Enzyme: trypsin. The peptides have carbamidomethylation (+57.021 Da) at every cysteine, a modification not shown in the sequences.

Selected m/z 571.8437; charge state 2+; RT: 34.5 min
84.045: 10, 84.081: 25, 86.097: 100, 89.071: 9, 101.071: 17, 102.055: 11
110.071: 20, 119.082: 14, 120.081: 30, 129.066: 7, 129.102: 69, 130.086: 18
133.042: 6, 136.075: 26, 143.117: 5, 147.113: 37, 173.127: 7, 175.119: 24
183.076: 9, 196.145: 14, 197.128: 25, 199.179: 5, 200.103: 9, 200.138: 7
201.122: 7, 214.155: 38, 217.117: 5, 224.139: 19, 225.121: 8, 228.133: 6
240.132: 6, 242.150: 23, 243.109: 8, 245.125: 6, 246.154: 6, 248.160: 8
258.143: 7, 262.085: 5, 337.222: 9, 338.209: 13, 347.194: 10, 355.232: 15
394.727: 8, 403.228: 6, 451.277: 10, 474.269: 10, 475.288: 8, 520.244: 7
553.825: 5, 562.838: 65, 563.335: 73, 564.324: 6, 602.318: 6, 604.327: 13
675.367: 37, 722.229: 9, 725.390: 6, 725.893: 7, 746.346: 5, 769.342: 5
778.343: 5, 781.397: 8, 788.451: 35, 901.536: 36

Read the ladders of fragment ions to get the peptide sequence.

Neutral mass 1141.673 Da (precursor m/z 571.8437, 2+).

y ions in order from the C-terminus, measured from water plus a proton (19.018):
y1 147.113: +128.095 = K
y3 347.194: +200.081 = a gap that could be A + E
y4 475.288: +128.094 = K
y5 604.327: +129.039 = E
y6 675.367: +71.040 = A
y7 788.451: +113.084 = L/I
y8 901.536: +113.085 = L/I
Step from the last y ion to MH+: 241.14 = a gap that could be L/I + Q

The b-ion series, read from the N-terminus, with a start of 1.007 (one proton):
b2 242.150: +241.143 = a gap that could be L/I + Q
b3 355.232: +113.082 = L/I

Putting the steps together: [gap 241.143]LLAEK[gap 200.081]K. This is not a full sequence. L is written for L/I.

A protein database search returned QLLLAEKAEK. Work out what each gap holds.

- QL: calculated 241.143, observed 241.143
- AE: calculated 200.080, observed 200.081
The whole peptide comes to 1141.671 Da, against 1141.673 measured.

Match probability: 99%
What each peak is: 84.05 [imm. E-H2O] | 84.08 [imm. K-NH3] | 86.10 [imm. L/I] | 101.07 [a1] | 102.06 [imm. E] | 129.10 [y1-H2O] | 130.09 [y1-NH3] | 147.11 [y1] | 200.14 [internal KA] | 214.16 [a2] | 224.14 [b2-H2O] | 225.12 [b2-NH3] | 242.15 [b2] | 258.14 [y2-H2O] | 337.22 [b3-H2O] | 338.21 [b3-NH3] | 347.19 [y3] | 355.23 [b3] | 394.73 [y7(2+)] | 451.28 [y8(2+)] | 475.29 [y4] | 562.84 [prec-H2O(2+)] | 563.34 [prec-NH3(2+)] | 604.33 [y5] | 675.37 [y6] | 788.45 [y7] | 901.54 [y8]